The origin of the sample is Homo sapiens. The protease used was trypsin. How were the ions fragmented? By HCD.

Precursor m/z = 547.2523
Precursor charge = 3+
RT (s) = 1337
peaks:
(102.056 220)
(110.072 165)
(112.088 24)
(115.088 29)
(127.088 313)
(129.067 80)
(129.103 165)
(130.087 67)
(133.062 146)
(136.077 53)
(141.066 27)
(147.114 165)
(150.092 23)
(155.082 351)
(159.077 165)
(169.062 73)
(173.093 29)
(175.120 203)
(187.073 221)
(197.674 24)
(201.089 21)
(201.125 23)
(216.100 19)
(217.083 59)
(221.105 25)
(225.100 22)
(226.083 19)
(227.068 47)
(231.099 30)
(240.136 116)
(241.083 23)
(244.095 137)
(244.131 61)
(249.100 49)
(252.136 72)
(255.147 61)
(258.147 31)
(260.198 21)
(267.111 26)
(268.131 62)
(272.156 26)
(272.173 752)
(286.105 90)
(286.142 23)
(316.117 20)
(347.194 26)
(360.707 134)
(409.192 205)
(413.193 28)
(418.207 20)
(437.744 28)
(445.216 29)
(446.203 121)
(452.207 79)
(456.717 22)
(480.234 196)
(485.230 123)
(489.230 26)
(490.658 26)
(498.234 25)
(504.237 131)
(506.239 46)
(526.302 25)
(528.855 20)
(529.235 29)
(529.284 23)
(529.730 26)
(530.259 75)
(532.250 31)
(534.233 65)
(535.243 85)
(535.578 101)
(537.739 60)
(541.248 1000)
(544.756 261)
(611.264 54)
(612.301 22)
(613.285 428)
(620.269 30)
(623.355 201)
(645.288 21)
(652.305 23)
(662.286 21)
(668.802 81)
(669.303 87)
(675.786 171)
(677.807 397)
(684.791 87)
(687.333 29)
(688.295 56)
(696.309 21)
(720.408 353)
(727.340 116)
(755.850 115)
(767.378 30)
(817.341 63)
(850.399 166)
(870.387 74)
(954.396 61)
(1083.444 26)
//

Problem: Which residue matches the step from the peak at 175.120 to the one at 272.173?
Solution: The spacing of 97.053 matches proline (P), whose residue mass is 97.053.

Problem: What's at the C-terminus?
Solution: The residue is arginine (R).

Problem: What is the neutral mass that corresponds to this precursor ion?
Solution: Computed: 1638.735 Da. Method: (m/z − 1.00728) × 3.

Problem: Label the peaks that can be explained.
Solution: 175.120 y1 +R | 272.173 y2 +P | 530.259 y4 +EE | 645.288 y5 +D | 480.234 y8²⁺ +ASR | 544.756 y9²⁺ +E | 613.285 y10²⁺ +H | 677.807 y11²⁺ +E | 452.207 y11³⁺ | 727.340 y12²⁺ +V | 485.230 y12³⁺ | 755.850 y13²⁺ +G | 504.237 y13³⁺ | 187.073 b2 +Q(deam)G | 286.142 b3 +V | 498.234 b9²⁺ | 620.269 b11²⁺ +DE | 684.791 b12²⁺ +E | 255.147 y2-NH3 | 668.802 y11-H2O²⁺ | 169.062 b2-H2O | 268.131 b3-H2O | 534.233 b5-H2O | 489.230 b9-H2O²⁺ | 611.264 b11-H2O²⁺ | 675.786 b12-H2O²⁺ | 102.056 a1 | 159.077 a2 | 258.147 a3 | 541.248 parent-H2O³⁺ | 173.093 internal EA-CO | 201.089 internal EA | 249.100 internal EH-H2O | 267.111 internal EH | 110.072 immonium H | 112.088 immonium R-NH3 | 669.303 y11-H2O²⁺ M+1

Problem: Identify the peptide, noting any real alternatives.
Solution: Q(deam)GVEHEASRDEEPR, 99%